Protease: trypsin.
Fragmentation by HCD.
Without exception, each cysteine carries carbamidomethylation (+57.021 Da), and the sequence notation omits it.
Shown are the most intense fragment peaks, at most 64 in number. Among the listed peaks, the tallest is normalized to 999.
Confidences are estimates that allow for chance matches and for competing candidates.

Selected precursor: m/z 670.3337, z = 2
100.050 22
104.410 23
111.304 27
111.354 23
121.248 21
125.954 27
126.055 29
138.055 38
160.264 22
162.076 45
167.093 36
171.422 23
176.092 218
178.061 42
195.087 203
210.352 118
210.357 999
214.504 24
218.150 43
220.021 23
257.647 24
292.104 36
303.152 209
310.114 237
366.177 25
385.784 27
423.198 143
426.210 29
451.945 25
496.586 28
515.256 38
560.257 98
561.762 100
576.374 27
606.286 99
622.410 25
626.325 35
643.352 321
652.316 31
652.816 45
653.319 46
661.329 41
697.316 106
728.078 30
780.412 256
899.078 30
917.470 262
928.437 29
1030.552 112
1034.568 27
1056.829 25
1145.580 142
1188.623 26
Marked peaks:
218.150 y2
643.352 y6
780.412 y7
917.470 y8
1030.552 y9
1145.580 y10
195.087 b2
310.114 b3
423.198 b4
560.257 b5
697.316 b6
561.762 b10²⁺
626.325 y6-NH3
292.104 b3-H2O
167.093 a2
661.329 prec-H2O²⁺
366.177 internal HDI
426.210 internal PRGD
Proposed peptides: {"GHDIHHPRGDAK": "99%"}
Modified residues: none; Explained intensity: 47%; Stretches of unproven order: G1-H2, P7-D10, A11-K12